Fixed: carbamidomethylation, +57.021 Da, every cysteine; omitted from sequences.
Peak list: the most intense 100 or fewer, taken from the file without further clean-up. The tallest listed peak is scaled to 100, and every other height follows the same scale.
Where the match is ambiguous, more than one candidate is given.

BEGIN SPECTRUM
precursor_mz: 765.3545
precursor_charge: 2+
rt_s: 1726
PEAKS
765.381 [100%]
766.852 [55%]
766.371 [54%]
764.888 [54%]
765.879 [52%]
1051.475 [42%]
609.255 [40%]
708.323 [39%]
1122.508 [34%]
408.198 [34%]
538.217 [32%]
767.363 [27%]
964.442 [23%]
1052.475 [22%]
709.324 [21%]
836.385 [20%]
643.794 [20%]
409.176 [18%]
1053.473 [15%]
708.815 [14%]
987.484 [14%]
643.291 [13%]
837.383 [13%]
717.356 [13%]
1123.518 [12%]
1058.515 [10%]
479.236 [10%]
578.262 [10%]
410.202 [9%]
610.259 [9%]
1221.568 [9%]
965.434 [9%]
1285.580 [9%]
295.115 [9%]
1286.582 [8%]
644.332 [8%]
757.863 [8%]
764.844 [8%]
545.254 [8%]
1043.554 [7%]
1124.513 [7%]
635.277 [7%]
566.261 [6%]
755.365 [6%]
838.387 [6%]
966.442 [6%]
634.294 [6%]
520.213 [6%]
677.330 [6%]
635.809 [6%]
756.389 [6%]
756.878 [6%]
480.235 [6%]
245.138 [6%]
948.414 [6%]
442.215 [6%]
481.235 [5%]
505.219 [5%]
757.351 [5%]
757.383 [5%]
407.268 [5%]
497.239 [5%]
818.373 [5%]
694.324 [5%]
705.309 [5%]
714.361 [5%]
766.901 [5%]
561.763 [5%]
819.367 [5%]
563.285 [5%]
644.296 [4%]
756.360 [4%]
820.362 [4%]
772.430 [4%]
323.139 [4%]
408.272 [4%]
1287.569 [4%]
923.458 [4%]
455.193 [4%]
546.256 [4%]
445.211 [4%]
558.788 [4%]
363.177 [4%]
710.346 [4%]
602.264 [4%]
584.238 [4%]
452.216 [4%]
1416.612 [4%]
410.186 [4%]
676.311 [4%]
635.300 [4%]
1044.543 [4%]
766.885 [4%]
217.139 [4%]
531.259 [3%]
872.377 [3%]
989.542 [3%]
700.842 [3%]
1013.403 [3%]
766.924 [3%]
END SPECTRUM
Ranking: none found

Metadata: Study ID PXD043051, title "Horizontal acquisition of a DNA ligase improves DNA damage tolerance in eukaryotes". The sample was taken from Adineta vaga. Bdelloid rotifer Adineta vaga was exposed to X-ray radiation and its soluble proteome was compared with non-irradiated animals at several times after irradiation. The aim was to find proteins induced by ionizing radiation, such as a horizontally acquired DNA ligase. Protease for the digest: trypsin. Data acquired on timsTOF Pro.